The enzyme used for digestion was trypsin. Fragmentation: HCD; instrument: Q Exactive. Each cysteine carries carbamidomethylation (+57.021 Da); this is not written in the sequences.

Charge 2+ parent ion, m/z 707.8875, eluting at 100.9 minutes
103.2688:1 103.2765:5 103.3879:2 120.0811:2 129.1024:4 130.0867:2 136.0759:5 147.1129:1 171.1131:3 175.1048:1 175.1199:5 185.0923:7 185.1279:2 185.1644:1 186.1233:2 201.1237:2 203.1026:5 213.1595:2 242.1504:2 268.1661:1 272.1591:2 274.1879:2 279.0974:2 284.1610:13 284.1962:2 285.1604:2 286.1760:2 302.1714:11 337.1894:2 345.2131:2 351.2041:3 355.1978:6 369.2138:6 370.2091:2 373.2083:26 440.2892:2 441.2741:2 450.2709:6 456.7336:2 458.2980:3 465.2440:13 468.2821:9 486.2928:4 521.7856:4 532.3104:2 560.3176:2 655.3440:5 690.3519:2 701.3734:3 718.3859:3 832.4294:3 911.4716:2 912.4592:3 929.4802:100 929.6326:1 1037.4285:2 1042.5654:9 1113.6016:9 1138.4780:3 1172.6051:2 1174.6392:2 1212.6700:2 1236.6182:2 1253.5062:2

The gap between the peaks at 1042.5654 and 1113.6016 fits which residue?
Taking the difference yields 71.0362, in agreement with alanine (A), residue mass 71.0371.

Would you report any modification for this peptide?
Negative.

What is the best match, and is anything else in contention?
1) TTVALPNGTGQTVR, 99%

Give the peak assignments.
{"y(9)": 929.48, "b(4)": 373.21, "b(3)-H2O": 284.16, "y(9) 2+": 465.24, "b(3)": 302.17, "b(5)-H2O": 468.28, "y(11)": 1113.60, "y(10)": 1042.57, "b(2)-H2O": 185.09, "b(4)-H2O": 355.20, "b(2)": 203.10, "y(1)": 175.12, "y(10) 2+": 521.79, "b(5)": 486.29, "y(9)-NH3": 912.46, "a(5)": 458.30, "y(8)": 832.43, "int VA": 171.11, "y(7)": 718.39, "int TVA": 272.16, "int TV": 201.12, "int VAL": 284.20, "a(4)": 345.21, "y(12)": 1212.67, "y(9)-H2O": 911.47, "y(2)": 274.19, "y(9)-NH3 2+": 456.73, "y(5)": 560.32, "int AL": 185.13}